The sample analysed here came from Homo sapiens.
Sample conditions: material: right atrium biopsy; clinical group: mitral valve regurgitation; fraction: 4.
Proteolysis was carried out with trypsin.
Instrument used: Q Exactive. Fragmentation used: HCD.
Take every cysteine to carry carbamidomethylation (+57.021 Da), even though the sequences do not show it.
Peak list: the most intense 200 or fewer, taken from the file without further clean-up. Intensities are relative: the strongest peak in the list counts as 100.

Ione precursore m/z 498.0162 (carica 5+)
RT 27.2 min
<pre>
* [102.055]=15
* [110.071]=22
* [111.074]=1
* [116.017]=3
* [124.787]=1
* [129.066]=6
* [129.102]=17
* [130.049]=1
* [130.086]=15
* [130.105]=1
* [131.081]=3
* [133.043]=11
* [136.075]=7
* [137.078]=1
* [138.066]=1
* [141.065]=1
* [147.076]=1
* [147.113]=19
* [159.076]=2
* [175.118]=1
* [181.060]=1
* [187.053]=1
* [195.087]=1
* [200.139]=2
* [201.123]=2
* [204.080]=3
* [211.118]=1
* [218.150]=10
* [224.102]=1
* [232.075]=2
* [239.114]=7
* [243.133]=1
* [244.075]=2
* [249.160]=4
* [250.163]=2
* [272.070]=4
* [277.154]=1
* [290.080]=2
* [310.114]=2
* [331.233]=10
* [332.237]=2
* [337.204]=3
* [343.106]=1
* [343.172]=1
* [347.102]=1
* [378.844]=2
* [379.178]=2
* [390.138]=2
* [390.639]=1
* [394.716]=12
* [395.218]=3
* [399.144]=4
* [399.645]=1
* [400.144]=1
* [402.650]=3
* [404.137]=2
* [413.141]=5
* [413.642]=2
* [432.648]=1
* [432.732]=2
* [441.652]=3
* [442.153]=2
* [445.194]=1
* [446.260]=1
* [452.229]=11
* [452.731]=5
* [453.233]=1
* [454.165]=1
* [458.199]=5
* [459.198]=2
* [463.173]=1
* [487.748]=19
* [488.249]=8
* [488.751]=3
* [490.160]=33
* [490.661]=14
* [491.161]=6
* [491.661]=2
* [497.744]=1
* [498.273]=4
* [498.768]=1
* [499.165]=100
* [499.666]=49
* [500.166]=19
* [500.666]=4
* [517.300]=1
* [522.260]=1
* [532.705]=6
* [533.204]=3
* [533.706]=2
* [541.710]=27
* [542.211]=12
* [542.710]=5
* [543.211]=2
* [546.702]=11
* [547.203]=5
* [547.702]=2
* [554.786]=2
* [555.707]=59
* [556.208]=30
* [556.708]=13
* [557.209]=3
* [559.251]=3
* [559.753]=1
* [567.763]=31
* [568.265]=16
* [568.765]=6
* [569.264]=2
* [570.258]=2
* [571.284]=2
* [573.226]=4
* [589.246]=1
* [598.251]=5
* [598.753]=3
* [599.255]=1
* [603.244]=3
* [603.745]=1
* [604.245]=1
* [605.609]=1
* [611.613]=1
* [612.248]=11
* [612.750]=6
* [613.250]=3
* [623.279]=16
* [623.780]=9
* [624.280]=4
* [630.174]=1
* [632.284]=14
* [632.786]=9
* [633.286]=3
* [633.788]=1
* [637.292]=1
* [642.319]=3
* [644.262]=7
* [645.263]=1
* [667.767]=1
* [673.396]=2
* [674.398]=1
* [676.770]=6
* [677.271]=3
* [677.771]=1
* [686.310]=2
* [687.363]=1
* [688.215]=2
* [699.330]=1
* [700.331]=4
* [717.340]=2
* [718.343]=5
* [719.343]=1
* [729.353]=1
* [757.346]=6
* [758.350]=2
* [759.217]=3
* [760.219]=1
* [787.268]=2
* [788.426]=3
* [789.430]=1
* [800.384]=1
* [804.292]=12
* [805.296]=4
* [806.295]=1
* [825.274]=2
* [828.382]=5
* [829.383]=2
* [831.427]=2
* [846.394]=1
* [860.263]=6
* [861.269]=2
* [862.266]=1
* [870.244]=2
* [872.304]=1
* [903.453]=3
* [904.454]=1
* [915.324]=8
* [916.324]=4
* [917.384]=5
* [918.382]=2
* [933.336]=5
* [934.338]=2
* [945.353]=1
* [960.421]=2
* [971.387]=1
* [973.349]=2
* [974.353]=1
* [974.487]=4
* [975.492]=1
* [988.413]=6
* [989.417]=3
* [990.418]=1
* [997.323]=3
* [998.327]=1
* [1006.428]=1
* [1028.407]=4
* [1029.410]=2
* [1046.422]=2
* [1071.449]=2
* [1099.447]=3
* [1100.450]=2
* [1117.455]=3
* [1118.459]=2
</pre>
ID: HTECCHGDLLECADDRADLAK (very strong, 99%)
Theoretical neutral mass: 2485.0420 Da
Error: +1.0 ppm
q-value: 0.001
Protein match: Albumin (ALB, P02768)
Residues: 266-286
Precursor neutral mass: 2485.045 Da
Peaks accounted for:
ion	m/z
immonium E	102.06
immonium H	110.07
immonium H M+1	111.07
y1-H2O	129.10
y1-NH3	130.09
y1-H2O M+1	130.11
immonium C(cam)	133.04
y1	147.11
int(HG)	195.09
y2-H2O	200.14
y2-NH3	201.12
int(CA-CO)	204.08
a2	211.12
y2	218.15
int(CA)	232.08
b2	239.11
int(LE)	243.13
int(EC-H2O)	272.07
int(EC)	290.08
int(HGD)	310.11
y3	331.23
y3 M+1	332.24
y6 2+	337.20
int(DRA)	343.17
int(CAD)	347.10
y10 3+	378.84
y10 3+ M+1	379.18
y7 2+	394.72
y7 2+ M+1	395.22
b6-H2O 2+	404.14
b6 2+	413.14
b6 2+ M+1	413.64
b7-H2O 2+	432.65
b7 2+	441.65
b7 2+ M+1	442.15
y4	446.26
y8 2+	452.23
y8 2+ M+1	452.73
y8 2+ M+2	453.23
int(ADDR)	458.20
int(ADDR) M+1	459.20
y9 2+	487.75
y9 2+ M+1	488.25
y9 2+ M+2	488.75
b8-H2O 2+	490.16
b8-H2O 2+ M+1	490.66
b8-H2O 2+ M+2	491.16
b8-H2O 2+ M+3	491.66
y5	517.30
b9-H2O 2+	546.70
b9-H2O 2+ M+1	547.20
b9-H2O 2+ M+2	547.70
b9 2+	555.71
b9 2+ M+1	556.21
b9 2+ M+2	556.71
b9 2+ M+3	557.21
y10-NH3 2+	559.25
y10-NH3 2+ M+1	559.75
y10 2+	567.76
y10 2+ M+1	568.27
y10 2+ M+2	568.77
y10 2+ M+3	569.26
b10-H2O 2+	603.24
b10-H2O 2+ M+1	603.75
b10-H2O 2+ M+2	604.25
b10 2+	612.25
b10 2+ M+1	612.75
b10 2+ M+2	613.25
y11-H2O 2+	623.28
y11-H2O 2+ M+1	623.78
y11-H2O 2+ M+2	624.28
y11 2+	632.28
y11 2+ M+1	632.79
y11 2+ M+2	633.29
y11 2+ M+3	633.79
b11-H2O 2+	667.77
y6	673.40
y6 M+1	674.40
b11 2+	676.77
b11 2+ M+1	677.27
b11 2+ M+2	677.77
b5	688.22
y7	788.43
y7 M+1	789.43
b6	825.27
y8	903.45
y8 M+1	904.45
y9	974.49
y9 M+1	975.49
b8	997.32
b8 M+1	998.33